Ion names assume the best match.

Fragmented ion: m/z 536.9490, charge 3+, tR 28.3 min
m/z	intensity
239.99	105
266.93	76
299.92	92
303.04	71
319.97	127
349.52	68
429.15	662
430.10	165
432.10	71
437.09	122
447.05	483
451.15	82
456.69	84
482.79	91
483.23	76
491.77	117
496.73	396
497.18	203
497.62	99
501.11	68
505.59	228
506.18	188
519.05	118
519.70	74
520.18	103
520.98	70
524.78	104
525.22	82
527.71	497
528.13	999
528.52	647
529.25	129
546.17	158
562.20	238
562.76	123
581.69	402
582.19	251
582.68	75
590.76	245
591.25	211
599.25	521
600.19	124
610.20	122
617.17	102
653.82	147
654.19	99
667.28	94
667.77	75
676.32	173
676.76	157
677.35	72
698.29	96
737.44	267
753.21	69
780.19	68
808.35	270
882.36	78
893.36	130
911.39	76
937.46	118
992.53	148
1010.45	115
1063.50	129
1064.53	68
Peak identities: y3 +GAR (303.04) | y6 +AGP (528.13) | y7 +A (599.25) | y14++ (676.32) | b4 (483.23) | b9 (1010.45) | b9++ (505.59) | b13++ (653.82) | y7-NH3 (582.19) | b2-H2O (239.99) | b7-H2O (780.19) | b9-H2O++ (496.73) | b10-H2O (1063.50) | y7 13C (600.19) | b10-H2O 13C (1064.53)
Putative IDs:
* EKPQEGEVIAAGPGAR - 80%
* EKPQEGEIVAAGPGAR - 10%
Two adjacent residues could be the other way round.
Observed mass: 1607.825 Da

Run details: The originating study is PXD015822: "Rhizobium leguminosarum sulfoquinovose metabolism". The origin of the sample is Rhizobium cf. leguminosarum. The proteins were cleaved with trypsin. The fragmentation method was CID, and the measurements were made on LTQ Orbitrap Elite. Low-resolution MS/MS; allow 0.5 m/z on fragment masses.